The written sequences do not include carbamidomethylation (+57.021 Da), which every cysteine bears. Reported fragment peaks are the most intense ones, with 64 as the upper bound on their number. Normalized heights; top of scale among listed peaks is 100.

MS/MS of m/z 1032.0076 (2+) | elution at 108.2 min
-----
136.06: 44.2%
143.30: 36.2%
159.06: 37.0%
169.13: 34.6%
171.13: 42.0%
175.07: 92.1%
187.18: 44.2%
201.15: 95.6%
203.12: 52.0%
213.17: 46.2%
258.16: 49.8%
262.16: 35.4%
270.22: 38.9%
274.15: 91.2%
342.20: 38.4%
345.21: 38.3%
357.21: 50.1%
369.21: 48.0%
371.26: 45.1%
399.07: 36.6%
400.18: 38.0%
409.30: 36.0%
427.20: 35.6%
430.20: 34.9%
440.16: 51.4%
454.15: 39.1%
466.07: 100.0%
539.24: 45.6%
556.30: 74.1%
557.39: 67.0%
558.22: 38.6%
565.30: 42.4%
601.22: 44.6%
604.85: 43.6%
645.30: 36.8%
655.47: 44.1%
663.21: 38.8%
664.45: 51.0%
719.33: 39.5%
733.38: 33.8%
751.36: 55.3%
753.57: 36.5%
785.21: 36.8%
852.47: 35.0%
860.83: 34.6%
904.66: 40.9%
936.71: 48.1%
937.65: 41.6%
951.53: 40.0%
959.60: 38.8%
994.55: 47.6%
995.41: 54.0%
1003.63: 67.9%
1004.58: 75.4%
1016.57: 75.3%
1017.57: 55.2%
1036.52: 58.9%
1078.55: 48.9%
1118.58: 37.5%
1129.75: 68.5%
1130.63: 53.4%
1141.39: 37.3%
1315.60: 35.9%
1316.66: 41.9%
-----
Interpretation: AGEDDLFWLGTAEAIELGR (90%)
Calculated mass: 2062.0007 Da; Precursor mass error: -0.0 ppm; Bond coverage: 8 of 18; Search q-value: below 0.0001; Protein: Bifunctional F420 biosynthesis protein FbiB (fbiB, A0QTG1); Observed mass: 2062.001 Da; Stretches of unproven order: A1-E3, D4-L6, T11-E16, L17-G18
Peak labels: imm W = 159.06 | y1 = 175.07 | b3 = 258.16 | y3 = 345.21 | y11^2 = 565.30 | b6 = 601.22 | y9 = 959.60 | y10 = 1016.57 | y10 isotope = 1017.57 | y11 = 1129.75 | y11 isotope = 1130.63 | y12 = 1315.60

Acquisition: The sample was prepared from Mycolicibacterium smegmatis. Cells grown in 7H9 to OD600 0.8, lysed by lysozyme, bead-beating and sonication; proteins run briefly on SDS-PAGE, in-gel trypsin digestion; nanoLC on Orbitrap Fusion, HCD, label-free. Recorded for this sample: material: whole cells; medium: Middlebrook 7H9; time: mid-exponential phase (OD600 0.8); genotype: wild type. The protein sample was treated with trypsin for digestion. Instrument | Orbitrap Fusion. Fragment masses are of low resolution, good to about 0.5 m/z.